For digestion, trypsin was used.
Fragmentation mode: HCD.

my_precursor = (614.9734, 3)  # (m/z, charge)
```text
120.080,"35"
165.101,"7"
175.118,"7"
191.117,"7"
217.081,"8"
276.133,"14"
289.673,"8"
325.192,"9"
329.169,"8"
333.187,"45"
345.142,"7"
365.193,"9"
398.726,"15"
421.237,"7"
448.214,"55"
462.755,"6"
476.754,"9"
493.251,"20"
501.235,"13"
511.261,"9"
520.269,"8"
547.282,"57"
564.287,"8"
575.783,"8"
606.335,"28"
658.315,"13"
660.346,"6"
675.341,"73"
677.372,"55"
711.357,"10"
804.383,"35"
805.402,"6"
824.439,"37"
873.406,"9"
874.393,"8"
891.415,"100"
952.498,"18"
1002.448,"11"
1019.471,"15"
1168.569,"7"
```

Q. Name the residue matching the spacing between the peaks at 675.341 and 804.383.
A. Observed difference: 129.042. Matching residue: glutamate (E). Residue mass: 129.043.

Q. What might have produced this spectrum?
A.
- LNHQIAFQSEQVDGTR 0.99

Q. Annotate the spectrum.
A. y8 (891.415) | y6 (675.341) | y5 (547.282) | y4 (448.214) | b6 (677.372) | y3 (333.187) | b7 (824.439) | y7 (804.383) | imm F (120.080) | b5 (606.335) | b4 (493.251) | b8 (952.498) | y9 (1019.471) | FQ internal (276.133) | y6-NH3 (658.315) | y9-H2O(2+) (501.235) | y9-NH3 (1002.448) | b8(2+) (476.754) | y8-H2O (873.406) | b9-H2O(2+) (511.261) | b3 (365.193) | y6-H2O(2+) (329.169) | y8-NH3 (874.393) | b9(2+) (520.269) | SE internal (217.081) | b10-H2O(2+) (575.783) | b10 (1168.569) | QSE internal (345.142) | y1 (175.118) | b6-NH3 (660.346)

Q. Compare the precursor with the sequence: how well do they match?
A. The mass error is -2.0 ppm, as the calculated m/z is 614.9746.

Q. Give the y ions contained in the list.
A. y1, y3, y4, y5, y6, y7, y8 and y9.

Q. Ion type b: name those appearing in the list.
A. b3, b4, b5, b6, b7, b8, b9 and b10.

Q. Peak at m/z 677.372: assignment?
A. It is b6 at m/z 677.372: the first 6 residues (LNHQIA), charge 1+.